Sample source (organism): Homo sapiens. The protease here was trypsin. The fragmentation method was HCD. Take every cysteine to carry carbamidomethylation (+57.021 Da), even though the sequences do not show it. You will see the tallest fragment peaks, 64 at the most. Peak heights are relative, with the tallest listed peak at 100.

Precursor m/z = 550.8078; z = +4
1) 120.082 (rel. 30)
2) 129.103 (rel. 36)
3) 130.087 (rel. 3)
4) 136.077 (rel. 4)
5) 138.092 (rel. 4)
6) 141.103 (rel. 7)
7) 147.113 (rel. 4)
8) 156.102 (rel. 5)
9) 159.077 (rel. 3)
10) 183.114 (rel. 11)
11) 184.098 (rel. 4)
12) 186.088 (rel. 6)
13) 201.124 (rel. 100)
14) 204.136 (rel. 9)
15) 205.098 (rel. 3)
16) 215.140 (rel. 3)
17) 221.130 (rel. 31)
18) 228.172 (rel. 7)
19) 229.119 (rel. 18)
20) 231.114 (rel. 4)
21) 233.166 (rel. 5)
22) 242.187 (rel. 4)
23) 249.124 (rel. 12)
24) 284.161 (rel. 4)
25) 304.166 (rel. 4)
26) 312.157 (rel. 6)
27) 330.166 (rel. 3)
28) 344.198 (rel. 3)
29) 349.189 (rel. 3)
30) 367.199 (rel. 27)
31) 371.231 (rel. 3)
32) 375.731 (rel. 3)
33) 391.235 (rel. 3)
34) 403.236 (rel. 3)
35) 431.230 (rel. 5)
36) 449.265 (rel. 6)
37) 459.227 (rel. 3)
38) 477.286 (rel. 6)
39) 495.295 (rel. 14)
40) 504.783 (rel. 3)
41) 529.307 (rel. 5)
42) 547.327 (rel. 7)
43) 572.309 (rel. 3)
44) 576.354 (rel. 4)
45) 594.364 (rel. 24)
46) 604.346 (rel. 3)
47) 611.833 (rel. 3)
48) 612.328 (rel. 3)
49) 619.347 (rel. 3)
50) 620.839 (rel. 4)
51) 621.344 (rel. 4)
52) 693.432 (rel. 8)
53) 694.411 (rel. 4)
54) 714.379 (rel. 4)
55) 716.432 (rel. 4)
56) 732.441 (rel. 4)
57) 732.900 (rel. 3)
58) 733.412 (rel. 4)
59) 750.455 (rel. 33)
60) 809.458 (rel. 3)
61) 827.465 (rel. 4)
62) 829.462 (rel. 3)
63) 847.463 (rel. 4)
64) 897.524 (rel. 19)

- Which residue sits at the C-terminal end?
  Residue: lysine (K).

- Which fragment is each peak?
  y1 (147.113); y2 (204.136); y3 (367.199); y4 (495.295); y5 (594.364); y6 (693.432); y7 (750.455); y7^2 (375.731); y8 (897.524); y8^2 (449.265); y12^2 (620.839); b2 (229.119); b3 (330.166); b7 (847.463); y1-H2O (129.103); y1-NH3 (130.087); y3-H2O (349.189); y4-H2O (477.286); y9-NH3^2 (504.783); y12-H2O^2 (611.833); y12-NH3^2 (612.328); y14-H2O^2 (732.900); b3-H2O (312.157); b4-H2O (459.227); b5-H2O (572.309); a2 (201.124); GT internal (159.077); GQ internal (186.088); FG internal (205.098); LT internal (215.140); TF-CO internal (221.130); VK internal (228.172); TF-H2O internal (231.114); LK internal (242.187); TF internal (249.124); FGV internal (304.166); LKE internal (371.231); VKY internal (391.235); FGVV internal (403.236); imm. F (120.082); imm. Y (136.077); y12^2 isotope (621.344)

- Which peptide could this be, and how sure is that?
  DLTFLKELGTGQFGVVKYGK
Probability correct: 0.99

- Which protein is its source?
  Tyrosine-protein kinase BTK (BTK, Q06187), residues 401 to 420.